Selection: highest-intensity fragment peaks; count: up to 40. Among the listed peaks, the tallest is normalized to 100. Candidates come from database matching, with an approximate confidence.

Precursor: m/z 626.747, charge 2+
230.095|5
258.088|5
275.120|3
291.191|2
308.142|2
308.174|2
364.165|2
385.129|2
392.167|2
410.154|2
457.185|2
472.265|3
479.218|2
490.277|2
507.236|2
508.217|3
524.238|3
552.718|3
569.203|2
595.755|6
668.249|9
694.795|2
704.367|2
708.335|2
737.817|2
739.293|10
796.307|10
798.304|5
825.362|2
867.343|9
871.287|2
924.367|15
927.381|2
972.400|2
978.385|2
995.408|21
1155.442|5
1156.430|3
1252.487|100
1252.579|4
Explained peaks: 364.165 = y(3) +GC[+57.0215]K, 508.217 = y(5) +SG, 668.249 = y(6) +C[+57.0215], 739.293 = y(7) +A, 796.307 = y(8) +G, 867.343 = y(9) +A, 924.367 = y(10) +G, 995.408 = y(11) +A, 1155.442 = y(12) +C[+57.0215], 258.088 = b(2) +PC[+57.0215], 457.185 = b(5) +AGA, 978.385 = y(11)-NH3, 230.095 = a(2), 1252.487 = prec
ID: PC[+57.0215]AGAGAC[+57.0215]SGGC[+57.0215]K (prob. 0.99)
Modified residues: carbamidomethylation on C2, carbamidomethylation on C8 and carbamidomethylation on C12
Chemical formula: C46H77N17O18S3
Explained intensity: 75%
Bond coverage: 9 of 12
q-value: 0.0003
Protein's organism: Mus musculus
Neutral mass: 1251.479 Da
Order not shown by the fragments: S9-G10, G11-K13

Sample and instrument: The sample was obtained from Mus musculus. Proteins interacting with YBX1 were immunoprecipitated from total lysate of mouse bone marrow myeloma cells using a YBX1 antibody and identified by mass spectrometry. Peptides were produced with trypsin as the protease. Instrument used: Q Exactive HF. Fragmentation used: CID.